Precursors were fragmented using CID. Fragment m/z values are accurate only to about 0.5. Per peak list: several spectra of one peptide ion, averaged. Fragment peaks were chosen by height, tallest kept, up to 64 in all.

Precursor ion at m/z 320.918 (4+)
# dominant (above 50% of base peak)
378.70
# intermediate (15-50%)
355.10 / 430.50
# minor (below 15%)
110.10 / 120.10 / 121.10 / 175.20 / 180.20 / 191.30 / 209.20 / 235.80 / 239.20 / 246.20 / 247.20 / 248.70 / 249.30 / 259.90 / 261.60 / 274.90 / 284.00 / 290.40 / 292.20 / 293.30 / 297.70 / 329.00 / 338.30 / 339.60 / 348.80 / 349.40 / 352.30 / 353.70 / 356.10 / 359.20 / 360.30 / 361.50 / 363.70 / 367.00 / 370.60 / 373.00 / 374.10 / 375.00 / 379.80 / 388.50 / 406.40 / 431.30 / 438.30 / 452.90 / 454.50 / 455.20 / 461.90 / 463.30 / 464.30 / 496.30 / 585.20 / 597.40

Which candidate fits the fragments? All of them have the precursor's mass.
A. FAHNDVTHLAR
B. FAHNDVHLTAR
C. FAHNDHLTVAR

Choice A (FAHNDVTHLAR). Looking at matched b and y ions, we get 17 for A, 13 for B and 12 for C.

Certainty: 99%
Peaks accounted for: 246.20 is y2; 359.20 is y3; 496.30 is y4; 406.40 is y7^2; 463.30 is y8^2; 355.10 is y9^3; 378.70 is y10^3; 293.30 is b5^2; 461.90 is b8^2; 110.10 is immonium H; 120.10 is immonium F; 360.30 is y3 13C